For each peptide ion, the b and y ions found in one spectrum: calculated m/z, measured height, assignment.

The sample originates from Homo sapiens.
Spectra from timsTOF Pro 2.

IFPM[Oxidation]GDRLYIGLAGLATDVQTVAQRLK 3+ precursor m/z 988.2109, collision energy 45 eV
416.298 54 y3
544.357 6 y4
579.336 53 y10²⁺
615.394 45 y5
629.859 96 y11²⁺
714.462 10 y6
750.431 43 y14²⁺
760.900 43 b14²⁺
785.949 51 y15²⁺
815.510 100 y7
871.002 57 y17²⁺
943.568 36 y8
1109.545 24 b9
1125.085 66 b21²⁺
1143.668 38 y21²⁺
1157.664 39 y10
1222.629 63 b10
1258.711 35 y11
1279.650 40 b11
1329.749 14 y12
1351.737 35 y25²⁺
1352.218 51 b25²⁺
1392.734 13 b12
1499.854 25 y14

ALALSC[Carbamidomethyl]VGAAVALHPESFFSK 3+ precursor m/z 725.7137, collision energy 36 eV
256.166 30 b3
456.282 46 b5
615.314 66 y5
631.332 67 y11²⁺
715.381 90 b7
730.880 65 y14²⁺
780.414 80 y15²⁺
780.914 49 b16²⁺
841.409 57 y7
860.430 47 y16²⁺
903.946 53 y17²⁺
960.488 64 y18²⁺
978.468 56 y8
996.006 100 y19²⁺
1091.552 14 y9
1162.589 23 y10
1332.695 18 y12
1460.753 57 y14

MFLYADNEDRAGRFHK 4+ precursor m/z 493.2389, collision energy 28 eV
279.116 24 b2
284.172 42 y2
436.254 47 y7²⁺
493.768 34 y8²⁺
555.264 28 b4
558.289 38 y9²⁺
615.310 36 y10²⁺
672.824 71 y11²⁺
708.342 97 y12²⁺
715.400 17 y6
789.874 100 y13²⁺
846.416 27 y14²⁺